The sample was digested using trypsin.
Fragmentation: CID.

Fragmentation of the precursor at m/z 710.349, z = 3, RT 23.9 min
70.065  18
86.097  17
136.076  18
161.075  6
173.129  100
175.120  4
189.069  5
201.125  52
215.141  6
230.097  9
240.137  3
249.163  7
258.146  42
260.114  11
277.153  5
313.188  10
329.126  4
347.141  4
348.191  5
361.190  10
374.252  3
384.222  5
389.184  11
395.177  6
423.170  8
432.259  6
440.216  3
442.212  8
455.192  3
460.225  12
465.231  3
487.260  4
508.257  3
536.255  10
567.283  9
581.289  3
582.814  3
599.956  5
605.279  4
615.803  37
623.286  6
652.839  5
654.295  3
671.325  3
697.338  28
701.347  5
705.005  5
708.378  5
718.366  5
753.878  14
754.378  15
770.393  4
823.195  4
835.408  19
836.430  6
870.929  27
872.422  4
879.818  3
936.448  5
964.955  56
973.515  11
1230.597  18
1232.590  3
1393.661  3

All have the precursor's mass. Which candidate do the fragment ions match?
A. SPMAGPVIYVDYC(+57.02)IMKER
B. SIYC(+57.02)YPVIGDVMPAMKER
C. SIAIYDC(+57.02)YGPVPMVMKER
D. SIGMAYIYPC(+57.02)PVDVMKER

D (SIGMAYIYPC(+57.02)PVDVMKER). Tally of matched b and y ions: 2 for A, 5 for B, 4 for C and 19 for D.

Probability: 99%
Fragment ions:
imm. P	70.07
imm. L/I	86.10
imm. Y	136.08
GM-CO internal	161.08
a(2)	173.13
y(1)	175.12
GM internal	189.07
b(2)	201.13
b(3)-H2O	240.14
YI-CO internal	249.16
b(3)	258.15
YI internal	277.15
AYI internal	348.19
a(4)	361.19
b(4)	389.18
GMAY internal	423.17
y(3)	432.26
YIY internal	440.22
b(5)-H2O	442.21
b(5)	460.23
y(8)++	487.26
y(9)++	567.28
b(6)-H2O	605.28
y(10)++	615.80
b(6)	623.29
y(11)++	697.34
b(7)-H2O	718.37
y(12)++	753.88
y(12)++ 13C	754.38
y(13)++	835.41
y(14)++	870.93
y(15)++	936.45
y(16)++	964.96
y(8)	973.52
y(10)	1230.60
y(11)	1393.66